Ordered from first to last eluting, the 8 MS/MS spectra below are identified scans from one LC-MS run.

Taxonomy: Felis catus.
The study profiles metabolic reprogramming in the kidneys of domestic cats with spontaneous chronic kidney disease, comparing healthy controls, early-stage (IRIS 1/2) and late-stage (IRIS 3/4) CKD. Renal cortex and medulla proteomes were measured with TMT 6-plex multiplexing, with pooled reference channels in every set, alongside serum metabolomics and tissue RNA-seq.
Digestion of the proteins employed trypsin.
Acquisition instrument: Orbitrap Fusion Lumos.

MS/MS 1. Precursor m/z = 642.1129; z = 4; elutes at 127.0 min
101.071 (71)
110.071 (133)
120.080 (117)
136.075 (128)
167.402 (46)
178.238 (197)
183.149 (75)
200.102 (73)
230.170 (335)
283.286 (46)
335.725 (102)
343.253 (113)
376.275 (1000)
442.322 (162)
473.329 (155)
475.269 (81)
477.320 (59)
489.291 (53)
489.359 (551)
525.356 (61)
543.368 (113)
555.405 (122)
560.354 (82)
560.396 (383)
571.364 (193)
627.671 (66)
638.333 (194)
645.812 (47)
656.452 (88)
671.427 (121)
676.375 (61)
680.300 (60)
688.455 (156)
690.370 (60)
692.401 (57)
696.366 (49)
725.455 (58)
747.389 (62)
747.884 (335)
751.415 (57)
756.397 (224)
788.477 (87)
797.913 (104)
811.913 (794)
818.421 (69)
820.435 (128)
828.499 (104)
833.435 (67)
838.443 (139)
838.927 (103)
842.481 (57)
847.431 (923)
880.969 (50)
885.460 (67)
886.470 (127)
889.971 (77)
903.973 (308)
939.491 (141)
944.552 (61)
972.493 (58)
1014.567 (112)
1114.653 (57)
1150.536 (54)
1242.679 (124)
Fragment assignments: y1+ +K[TMT6plex] 376.275, y2+ +I 489.359, y3+ +A 560.396, y4+ +Q 688.455, b1+ +[TMT6plex]-I 343.253, b2+ +V 442.322, b3+ +I 555.405, b4+ +T 656.452, b6+ +GD 828.499, b8+ +AD 1014.567, b10+ +ID 1242.679, b11++ +H 690.370, b12++ +D 747.884, b13++ +Q 811.913, b14++ +A 847.431, b15++ +L 903.973, b16++ +A 939.491, y3-NH3+ 543.368, y4-NH3+ 671.427, internal QA 200.102, immonium Q 101.071, immonium H 110.071, cleaved tag 230.170
Candidates, best first:
* [TMT6plex]-IVITGDADIDHDQALAQAIK[TMT6plex], probability 0.99
Mods: a TMT 6/10/11-plex tag on the N-terminus and a TMT 6/10/11-plex tag on K20; Molecular formula: C107[13C]8H191N27[15N]2O36; Mass error: +0.4 ppm; Protein: FERM domain-containing protein (EPB41L3, A0ABI7W948)

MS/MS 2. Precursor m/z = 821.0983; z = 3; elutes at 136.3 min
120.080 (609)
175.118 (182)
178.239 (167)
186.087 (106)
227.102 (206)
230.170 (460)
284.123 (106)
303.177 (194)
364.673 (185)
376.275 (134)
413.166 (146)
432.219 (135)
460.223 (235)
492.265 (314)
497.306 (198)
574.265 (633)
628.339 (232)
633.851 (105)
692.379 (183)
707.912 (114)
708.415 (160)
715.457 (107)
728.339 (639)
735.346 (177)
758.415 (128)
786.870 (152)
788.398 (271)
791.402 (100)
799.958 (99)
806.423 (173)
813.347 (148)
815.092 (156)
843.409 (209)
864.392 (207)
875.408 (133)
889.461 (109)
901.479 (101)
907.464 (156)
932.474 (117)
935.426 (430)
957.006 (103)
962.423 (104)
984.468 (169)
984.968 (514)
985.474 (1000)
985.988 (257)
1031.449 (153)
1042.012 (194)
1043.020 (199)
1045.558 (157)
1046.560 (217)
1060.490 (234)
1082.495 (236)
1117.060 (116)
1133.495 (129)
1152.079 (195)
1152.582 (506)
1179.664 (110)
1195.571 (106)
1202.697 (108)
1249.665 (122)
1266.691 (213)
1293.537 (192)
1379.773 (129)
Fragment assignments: y1+ +K[TMT6plex] 376.275, y6++ 497.306, y8+ +GE 1179.664, y9+ +S 1266.691, y9++ 633.851, y10+ +I 1379.773, y15++ 957.006, y17++ +DG 1043.020, b2+ +[TMT6plex]-FD 492.265, b5+ +GGE 735.346, b6+ +E 864.392, b7+ +A 935.426, b8+ +F 1082.495, b9+ +I 1195.571, y4-NH3+ 715.457, y9-NH3+ 1249.665, parent-H2O+++ 815.092, immonium F 120.080, cleaved tag 230.170
Candidates, best first:
* [TMT6plex]-FDGGEEAFISGEFNSLRK[TMT6plex], probability 0.99
Mods: a TMT 6/10/11-plex tag on the N-terminus and a TMT 6/10/11-plex tag on K18; Molecular formula: C105[13C]8H171N25[15N]2O34; Mass error: +1.6 ppm; Protein: 2,4-dienoyl-CoA reductase 1 (NADK, A0ABI7YMC4)

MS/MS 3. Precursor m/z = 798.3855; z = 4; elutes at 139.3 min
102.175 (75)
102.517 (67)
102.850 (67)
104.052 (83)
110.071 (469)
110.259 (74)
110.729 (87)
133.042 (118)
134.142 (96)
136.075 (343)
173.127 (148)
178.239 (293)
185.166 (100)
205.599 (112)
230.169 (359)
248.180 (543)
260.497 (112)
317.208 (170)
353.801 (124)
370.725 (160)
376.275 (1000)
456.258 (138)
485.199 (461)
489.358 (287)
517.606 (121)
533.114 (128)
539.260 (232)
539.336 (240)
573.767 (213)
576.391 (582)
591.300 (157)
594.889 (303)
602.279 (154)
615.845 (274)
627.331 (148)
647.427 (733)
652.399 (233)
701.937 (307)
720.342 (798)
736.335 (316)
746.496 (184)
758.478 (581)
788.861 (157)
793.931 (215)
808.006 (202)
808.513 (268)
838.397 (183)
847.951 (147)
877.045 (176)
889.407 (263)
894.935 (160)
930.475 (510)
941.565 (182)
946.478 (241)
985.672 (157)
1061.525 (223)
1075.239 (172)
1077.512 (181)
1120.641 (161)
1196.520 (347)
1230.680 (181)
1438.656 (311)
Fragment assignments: y1+ +K[TMT6plex] 376.275, y2+ +I 489.358, y3+ +S 576.391, y4+ +A 647.427, y5+ +V 746.496, y11+ 1230.680, y11++ 615.845, b3+ +[TMT6plex]-MTE 591.300, b4+ +E 720.342, b6+ +PL 930.475, b7+ +M[Oxidation] 1077.512, internal PGAGSD 485.199, immonium M 104.052, immonium C(cam) 133.042, immonium Y 136.075, cleaved tag 230.169
Candidates, best first:
* [TMT6plex]-MTEEPLM[Oxidation]C[Carbamidomethyl]AYC[Carbamidomethyl]VTEPGAGSDVASIK[TMT6plex], probability 0.90
Mods: a TMT 6/10/11-plex tag on the N-terminus, oxidation on M7, carbamidomethylation on C8, carbamidomethylation on C11 and a TMT 6/10/11-plex tag on K25; Molecular formula: C129[13C]8H222N30[15N]2O46S4; Mass error: +0.7 ppm; Protein: Medium-chain specific acyl-CoA dehydrogenase, mitochondrial (ALDH1A3, A0ABI7Y1A1)

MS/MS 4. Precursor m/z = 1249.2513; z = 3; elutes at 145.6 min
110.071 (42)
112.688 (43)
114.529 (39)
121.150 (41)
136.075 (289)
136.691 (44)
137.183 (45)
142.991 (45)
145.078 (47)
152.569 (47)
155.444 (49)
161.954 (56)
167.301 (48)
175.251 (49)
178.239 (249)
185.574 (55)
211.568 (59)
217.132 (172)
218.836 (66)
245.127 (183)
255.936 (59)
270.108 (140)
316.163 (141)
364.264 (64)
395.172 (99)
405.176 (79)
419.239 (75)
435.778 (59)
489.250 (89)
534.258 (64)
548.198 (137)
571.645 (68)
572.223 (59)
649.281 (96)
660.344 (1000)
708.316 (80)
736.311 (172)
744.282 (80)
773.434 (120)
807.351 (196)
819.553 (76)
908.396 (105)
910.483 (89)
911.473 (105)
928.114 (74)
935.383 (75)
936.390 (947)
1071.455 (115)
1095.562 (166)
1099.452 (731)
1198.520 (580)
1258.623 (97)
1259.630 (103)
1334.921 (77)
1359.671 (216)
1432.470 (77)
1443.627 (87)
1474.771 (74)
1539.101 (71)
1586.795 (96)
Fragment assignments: y3+ +PFR 419.239, y6+ +PGS 660.344, y7+ +I 773.434, y8+ +H 910.483, y11+ +GGA 1095.562, y12+ +Y 1258.623, y13+ +T 1359.671, y15+ +NI 1586.795, b3+ +[TMT6plex]-DGS 489.250, b4+ +C[Carbamidomethyl] 649.281, b5+ +S 736.311, b6+ +A 807.351, b7+ +E 936.390, b8+ +Y 1099.452, b9+ +V 1198.520, y4-NH3++ 245.127, a5+ 708.316, a7+ 908.396, a8+ 1071.455, internal PGD 270.108, internal PFA 316.163, internal PGDYD 548.198, immonium H 110.071, immonium Y 136.075, y12+ 13C 1259.630
Candidates, best first:
* [TMT6plex]-DGSC[Carbamidomethyl]SAEYVPFAPGDYDVNITYGGAHIPGSPFR, probability 0.90
Mods: a TMT 6/10/11-plex tag on the N-terminus and carbamidomethylation on C4; Molecular formula: C165[13C]4H242N41[15N]O53S; Mass error: -1.0 ppm; Protein: Calponin-homology (CH) domain-containing protein (FLNB, A0ABI7YC43)

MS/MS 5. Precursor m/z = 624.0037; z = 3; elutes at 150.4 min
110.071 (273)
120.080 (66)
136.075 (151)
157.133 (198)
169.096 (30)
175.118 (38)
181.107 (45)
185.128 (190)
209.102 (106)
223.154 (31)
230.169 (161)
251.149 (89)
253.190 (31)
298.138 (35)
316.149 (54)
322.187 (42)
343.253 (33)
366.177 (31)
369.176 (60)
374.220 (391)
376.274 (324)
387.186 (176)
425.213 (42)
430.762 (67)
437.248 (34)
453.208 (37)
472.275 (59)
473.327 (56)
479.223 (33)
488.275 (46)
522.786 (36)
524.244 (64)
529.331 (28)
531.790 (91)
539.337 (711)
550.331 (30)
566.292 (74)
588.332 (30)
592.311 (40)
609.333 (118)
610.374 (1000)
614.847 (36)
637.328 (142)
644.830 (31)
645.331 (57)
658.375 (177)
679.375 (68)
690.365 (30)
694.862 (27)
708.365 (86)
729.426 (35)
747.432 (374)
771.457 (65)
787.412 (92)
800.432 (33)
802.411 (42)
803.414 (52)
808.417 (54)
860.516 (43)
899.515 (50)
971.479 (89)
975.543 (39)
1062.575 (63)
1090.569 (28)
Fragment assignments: y1+ +R 175.118, y3+ +VY 437.248, y4+ +E 566.292, y5+ +I 679.375, y6+ +E 808.417, y7+ +Y 971.479, b1+ +[TMT6plex]-L 343.253, b2+ +W 529.331, b3+ +E 658.375, b4+ +L 771.457, b5+ +Q 899.515, b6+ +Y 1062.575, immonium Y 136.075, cleaved tag 230.169
Candidates, best first:
* [TMT6plex]-LWELQYEIEVYR, probability 0.90
Mods: a TMT 6/10/11-plex tag on the N-terminus; Molecular formula: C86[13C]4H133N18[15N]O24; Mass error: +0.9 ppm; Protein: fatty acid amide hydrolase (FAAH, A0ABI8A8D0)

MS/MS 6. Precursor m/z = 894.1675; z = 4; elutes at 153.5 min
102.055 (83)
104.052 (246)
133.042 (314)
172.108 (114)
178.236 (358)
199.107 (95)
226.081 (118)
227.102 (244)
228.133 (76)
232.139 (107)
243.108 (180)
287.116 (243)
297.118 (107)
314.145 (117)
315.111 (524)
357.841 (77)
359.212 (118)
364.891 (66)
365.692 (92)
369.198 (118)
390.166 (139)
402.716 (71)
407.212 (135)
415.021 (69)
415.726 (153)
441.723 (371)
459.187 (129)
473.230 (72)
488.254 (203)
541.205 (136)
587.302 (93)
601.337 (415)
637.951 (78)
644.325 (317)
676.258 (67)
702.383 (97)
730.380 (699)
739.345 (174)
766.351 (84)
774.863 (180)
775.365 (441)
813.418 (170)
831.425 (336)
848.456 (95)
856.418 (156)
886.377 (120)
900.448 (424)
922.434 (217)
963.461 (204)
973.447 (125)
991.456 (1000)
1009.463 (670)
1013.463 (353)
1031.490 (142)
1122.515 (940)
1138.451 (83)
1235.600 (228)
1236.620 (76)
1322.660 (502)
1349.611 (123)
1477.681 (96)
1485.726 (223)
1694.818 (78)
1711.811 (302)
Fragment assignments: y2+ +GR 232.139, y3+ +H 369.198, y5+ +AF 587.302, y6+ +G 644.325, y7+ +M 775.365, y8+ +F 922.434, y9+ +S 1009.463, y12+ +SIL 1322.660, y13+ +Y 1485.726, y15+ +PE 1711.811, y15++ 856.418, y18++ +PGC[Carbamidomethyl] 1013.463, b1+ +[TMT6plex]-E 359.212, b2+ +E 488.254, b3+ +L 601.337, b4+ +E 730.380, b5+ +T 831.425, b6+ +C[Carbamidomethyl] 991.456, b9+ +MIN 1349.611, b10+ +Q 1477.681, b5-H2O+ 813.418, b6-H2O+ 973.447, a4+ 702.383, a6+ 963.461, internal PE-CO 199.107, internal PE 227.102, internal IN 228.133, internal NQ 243.108, internal NQA 314.145, internal PGC[Carbamidomethyl] 315.111, internal PEY 390.166, internal PGC[Carbamidomethyl]PE 541.205, immonium E 102.055, immonium M 104.052, immonium C(cam) 133.042
Candidates, best first:
* [TMT6plex]-EELETC[Carbamidomethyl]MINQAPGC[Carbamidomethyl]PEYSILSFMGAFHGR, probability 0.99
Mods: a TMT 6/10/11-plex tag on the N-terminus, carbamidomethylation on C6 and carbamidomethylation on C14; Molecular formula: C152[13C]4H238N39[15N]O48S4; Mass error: +0.3 ppm; Protein: 4-aminobutyrate aminotransferase, mitochondrial (ABAT, A0ABI7WPM3)

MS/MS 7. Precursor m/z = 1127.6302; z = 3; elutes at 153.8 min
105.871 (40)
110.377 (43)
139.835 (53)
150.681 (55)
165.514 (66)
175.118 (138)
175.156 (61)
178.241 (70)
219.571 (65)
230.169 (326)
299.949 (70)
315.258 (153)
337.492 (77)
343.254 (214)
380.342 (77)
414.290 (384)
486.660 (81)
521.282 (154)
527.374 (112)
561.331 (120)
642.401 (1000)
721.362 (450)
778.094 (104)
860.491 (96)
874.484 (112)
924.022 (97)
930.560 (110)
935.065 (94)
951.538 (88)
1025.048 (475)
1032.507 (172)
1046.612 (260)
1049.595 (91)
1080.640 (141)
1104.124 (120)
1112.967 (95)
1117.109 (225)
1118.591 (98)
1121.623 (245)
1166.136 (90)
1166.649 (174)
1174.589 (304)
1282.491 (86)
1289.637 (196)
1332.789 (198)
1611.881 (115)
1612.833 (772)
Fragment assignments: y1+ +R 175.118, y5+ 561.331, y9+ 1049.595, y12+ +LAV 1332.789, y17++ 1046.612, y18++ +D 1104.124, b4+ 930.560, b9++ 874.484, b10++ +V 924.022, b12++ +SD 1025.048, b14++ +LA 1117.109, b15++ +V 1166.649, parent-H2O+++ 1121.623, cleaved tag 230.169
Candidates, best first:
* [TMT6plex]-VK[TMT6plex]EDEDDK[TMT6plex]TVSDLAVVLFETATLR, probability 0.90
Mods: a TMT 6/10/11-plex tag on the N-terminus, a TMT 6/10/11-plex tag on K2 and a TMT 6/10/11-plex tag on K8; Molecular formula: C141[13C]12H253N32[15N]3O49; Mass error: -0.2 ppm; Protein: Histidine kinase/HSP90-like ATPase domain-containing protein (HSP90B1, A0ABI7Y6V5)

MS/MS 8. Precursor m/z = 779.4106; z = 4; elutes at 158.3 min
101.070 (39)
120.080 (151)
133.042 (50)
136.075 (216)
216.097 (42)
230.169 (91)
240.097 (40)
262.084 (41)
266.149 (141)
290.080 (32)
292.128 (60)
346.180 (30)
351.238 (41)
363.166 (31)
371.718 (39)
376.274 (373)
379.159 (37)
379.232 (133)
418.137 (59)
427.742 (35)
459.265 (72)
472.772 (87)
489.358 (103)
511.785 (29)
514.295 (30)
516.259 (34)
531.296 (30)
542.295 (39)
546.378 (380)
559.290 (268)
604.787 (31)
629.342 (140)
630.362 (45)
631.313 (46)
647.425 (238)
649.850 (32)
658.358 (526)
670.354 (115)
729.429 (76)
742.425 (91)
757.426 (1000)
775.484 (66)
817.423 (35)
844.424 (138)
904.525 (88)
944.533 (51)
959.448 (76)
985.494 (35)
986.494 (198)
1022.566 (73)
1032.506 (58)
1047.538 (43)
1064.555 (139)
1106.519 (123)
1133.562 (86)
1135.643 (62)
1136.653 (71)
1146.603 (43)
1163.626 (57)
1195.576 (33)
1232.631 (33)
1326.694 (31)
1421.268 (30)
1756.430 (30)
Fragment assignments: y1+ +K[TMT6plex] 376.274, y2+ +L 489.358, y3+ +G 546.378, y4+ +T 647.425, y5+ +Q 775.484, y6+ +E 904.525, y7+ +C[Carbamidomethyl] 1064.555, y8+ +V 1163.626, y9+ +Y 1326.694, b3+ +[TMT6plex]-AEE 559.290, b4+ +V 658.358, b5+ +V 757.426, b8+ +PPA 1022.566, b9+ +L 1135.643, y7-NH3+ 1047.538, y8-NH3+ 1146.603, a3+ 531.296, a4+ 630.362, a5+ 729.429, internal SQ 216.097, internal C[Carbamidomethyl]E-CO 262.084, internal PPA 266.149, internal C[Carbamidomethyl]E 290.080, internal YQ 292.128, internal QFS 363.166, internal SQY 379.159, internal PPAL 379.232, internal C[Carbamidomethyl]EQ 418.137, internal PPALY 542.295, internal PPALYQ 670.354, immonium Q 101.070, immonium F 120.080, immonium C(cam) 133.042, immonium Y 136.075, cleaved tag 230.169, b9+ 13C 1136.653
Candidates, best first:
* [TMT6plex]-AEEVVPPALYQFSQYVC[Carbamidomethyl]EQTGLK[TMT6plex], probability 0.99
Mods: a TMT 6/10/11-plex tag on the N-terminus, carbamidomethylation on C17 and a TMT 6/10/11-plex tag on K23; Molecular formula: C136[13C]8H222N30[15N]2O42S; Mass error: -0.5 ppm